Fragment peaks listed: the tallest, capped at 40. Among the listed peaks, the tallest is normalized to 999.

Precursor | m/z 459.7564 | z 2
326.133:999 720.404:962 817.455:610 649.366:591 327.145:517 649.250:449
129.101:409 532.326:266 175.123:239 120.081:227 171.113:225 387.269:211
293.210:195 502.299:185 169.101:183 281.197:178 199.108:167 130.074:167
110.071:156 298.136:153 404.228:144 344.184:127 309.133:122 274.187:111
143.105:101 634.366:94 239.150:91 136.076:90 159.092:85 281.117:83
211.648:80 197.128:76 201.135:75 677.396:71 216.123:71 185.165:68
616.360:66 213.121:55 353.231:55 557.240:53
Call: TPAFDIVR
Assignment confidence: 0.99
Mods: none | Formula: C42H67N11O12 | Theoretical neutral mass: 917.4971 Da | Precursor error: +1.3 ppm | Intensity explained: 37% | Bond coverage: 6 of 7 | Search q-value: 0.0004
Peak identities:
ion	m/z
Imm-F	120.081
a2	171.113
b2	199.108
y2	274.187
y3	387.269
y4	502.299
y5	649.366
y6	720.404
y7	817.455

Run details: Enzymatic digestion was performed using trypsin.